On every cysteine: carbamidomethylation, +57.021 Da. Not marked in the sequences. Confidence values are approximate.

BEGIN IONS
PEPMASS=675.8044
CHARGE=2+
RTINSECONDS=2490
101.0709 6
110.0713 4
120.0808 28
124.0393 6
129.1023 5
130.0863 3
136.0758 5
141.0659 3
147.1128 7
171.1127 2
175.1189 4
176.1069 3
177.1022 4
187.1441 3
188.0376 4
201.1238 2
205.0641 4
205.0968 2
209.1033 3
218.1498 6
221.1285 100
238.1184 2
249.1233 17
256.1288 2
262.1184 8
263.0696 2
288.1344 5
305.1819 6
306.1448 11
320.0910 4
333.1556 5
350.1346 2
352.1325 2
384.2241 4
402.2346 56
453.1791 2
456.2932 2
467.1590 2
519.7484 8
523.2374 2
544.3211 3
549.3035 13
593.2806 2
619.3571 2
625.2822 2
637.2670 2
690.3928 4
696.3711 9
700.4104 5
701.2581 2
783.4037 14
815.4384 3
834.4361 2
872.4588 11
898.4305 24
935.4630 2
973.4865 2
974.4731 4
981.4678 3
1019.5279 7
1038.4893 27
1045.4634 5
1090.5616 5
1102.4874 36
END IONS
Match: TFGM[+15.9949]DSFFPSAK
P(correct): 99%
Calculated mass: 1349.5962 Da | Precursor error: -1.4 ppm | Explained intensity: 78% | Cleavages seen: 11 of 11 | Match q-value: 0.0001 | Protein's organism: Streptomyces albidoflavus | Neutral mass: 1349.594 Da
Peak annotations: 120.0808 [imm F]; 129.1023 [y1-H2O+]; 130.0863 [y1-NH3+]; 147.1128 [y1+]; 177.1022 [internal FG-CO]; 201.1238 [y2-NH3+]; 205.0641 [internal GM[+15.9949]]; 205.0968 [internal FG]; 218.1498 [y2+]; 221.1285 [a2+]; 238.1184 [internal PSA-H2O]; 249.1233 [b2+]; 256.1288 [internal PSA]; 263.0696 [internal M[+15.9949]D]; 288.1344 [b3-H2O+]; 305.1819 [y3+]; 306.1448 [b3+]; 320.0910 [internal GM[+15.9949]D]; 350.1346 [internal DSF]; 352.1325 [internal FGM[+15.9949]]; 384.2241 [y4-H2O+]; 402.2346 [y4+]; 453.1791 [b4+]; 467.1590 [internal FGM[+15.9949]D]; 523.2374 [y9++]; 549.3035 [y5+]; 593.2806 [y11-CH4SO++]; 625.2822 [y11++]; 696.3711 [y6+]; 783.4037 [y7+]; 898.4305 [y8+]; 981.4678 [y9-CH4SO+]; 1038.4893 [y10-CH4SO+]; 1045.4634 [y9+]; 1102.4874 [y10+]

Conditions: Digestion of the proteins employed trypsin. Recorded with HCD fragmentation (instrument: Orbitrap Exploris 480).